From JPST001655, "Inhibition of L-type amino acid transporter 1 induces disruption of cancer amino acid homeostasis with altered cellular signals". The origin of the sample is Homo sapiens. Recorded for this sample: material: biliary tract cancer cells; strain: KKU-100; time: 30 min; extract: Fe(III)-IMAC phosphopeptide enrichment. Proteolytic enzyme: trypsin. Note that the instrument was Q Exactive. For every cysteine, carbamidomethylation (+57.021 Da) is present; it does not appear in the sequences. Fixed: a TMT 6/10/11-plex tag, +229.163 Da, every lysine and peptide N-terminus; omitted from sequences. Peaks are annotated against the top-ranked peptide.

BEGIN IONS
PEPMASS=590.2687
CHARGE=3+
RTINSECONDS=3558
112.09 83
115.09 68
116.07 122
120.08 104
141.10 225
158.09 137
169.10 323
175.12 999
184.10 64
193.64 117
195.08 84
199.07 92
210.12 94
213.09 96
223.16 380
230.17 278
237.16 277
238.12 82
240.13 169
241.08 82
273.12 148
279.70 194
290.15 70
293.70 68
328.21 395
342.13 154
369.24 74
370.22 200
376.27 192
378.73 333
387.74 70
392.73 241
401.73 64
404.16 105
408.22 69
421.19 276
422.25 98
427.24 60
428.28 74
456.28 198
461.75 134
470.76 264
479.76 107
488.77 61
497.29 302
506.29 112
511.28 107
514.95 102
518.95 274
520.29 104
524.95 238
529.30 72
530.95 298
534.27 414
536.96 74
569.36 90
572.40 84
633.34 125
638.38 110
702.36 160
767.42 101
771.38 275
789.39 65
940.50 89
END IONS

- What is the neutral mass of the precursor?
  1767.784 Da, obtained as 3 × (m/z − 1.00728).

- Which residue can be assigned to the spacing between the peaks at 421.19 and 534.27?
  The gap comes to 113.08. The residue that fits is leucine or isoleucine (L/I), residue mass 113.08.

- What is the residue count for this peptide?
  It contains 12 residues.

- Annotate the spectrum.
  175.12 (y1 +R), 290.15 (y2 +D), 421.19 (y3 +M), 534.27 (y4 +I), 633.34 (y5 +V), 193.64 (b1²⁺ +R), 237.16 (b2²⁺ +S), 293.70 (b3²⁺ +L), 158.09 (y1-NH3), 273.12 (y2-NH3), 404.16 (y3-NH3), 702.36 (y6-H3PO4), 789.39 (y7-H3PO4), 456.28 (b2-NH3), 569.36 (b3-NH3), 328.21 (b4-H3PO4²⁺), 392.73 (b5-H3PO4²⁺), 112.09 (immonium R-NH3), 230.17 (whole tag)

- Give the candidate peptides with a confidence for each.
  RSLS[+79.9663]ESS[+79.9663]VIMDR
Confidence: 90%
Also possible: RSLS[+79.9663]ES[+79.9663]SVIMDR 10%
Positional isomers that this scan does not fully resolve.

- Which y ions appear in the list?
  y1, y2, y3, y4 and y5.

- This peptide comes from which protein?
  Zinc finger protein 106 (ZNF106, Q9H2Y7), residues 858 to 869.

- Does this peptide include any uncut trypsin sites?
  The missed-cleavage count is 1, with no cut after R1.